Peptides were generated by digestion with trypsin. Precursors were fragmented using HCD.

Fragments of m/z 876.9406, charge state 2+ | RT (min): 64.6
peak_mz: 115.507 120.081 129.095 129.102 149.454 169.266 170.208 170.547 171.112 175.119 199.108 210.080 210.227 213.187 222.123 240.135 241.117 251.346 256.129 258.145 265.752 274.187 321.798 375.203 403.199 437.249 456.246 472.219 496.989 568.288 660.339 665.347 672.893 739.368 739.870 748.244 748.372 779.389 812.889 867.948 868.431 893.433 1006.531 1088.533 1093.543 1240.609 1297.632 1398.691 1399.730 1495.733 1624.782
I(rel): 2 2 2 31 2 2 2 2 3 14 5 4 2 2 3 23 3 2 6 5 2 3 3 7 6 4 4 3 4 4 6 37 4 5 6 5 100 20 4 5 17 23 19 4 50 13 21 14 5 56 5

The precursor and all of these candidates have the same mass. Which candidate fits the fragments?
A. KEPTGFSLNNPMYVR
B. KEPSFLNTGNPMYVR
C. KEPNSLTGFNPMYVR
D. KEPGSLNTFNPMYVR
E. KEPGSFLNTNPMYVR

A
The matched b and y ions number 20 for A, 13 for B, 13 for C, 13 for D and 13 for E.

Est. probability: 99%
Fragment matches:
120.08 F immonium
171.11 internal PT-28
175.12 y1
199.11 internal PT
240.14 b2-18
241.12 b2-17
256.13 internal PTG
258.15 b2
274.19 y2
403.20 internal PTGF
437.25 y3
456.25 b4
568.29 y4
660.34 b6
665.35 y5
739.37 y13-18^2+
739.87 y13-17^2+
748.37 y13^2+
779.39 y6
812.89 y14^2+
867.95 precursor-18^2+
868.43 precursor-17^2+
893.43 y7
1006.53 y8
1088.53 b10
1093.54 y9
1240.61 y10
1297.63 y11
1398.69 y12
1495.73 y13
1624.78 y14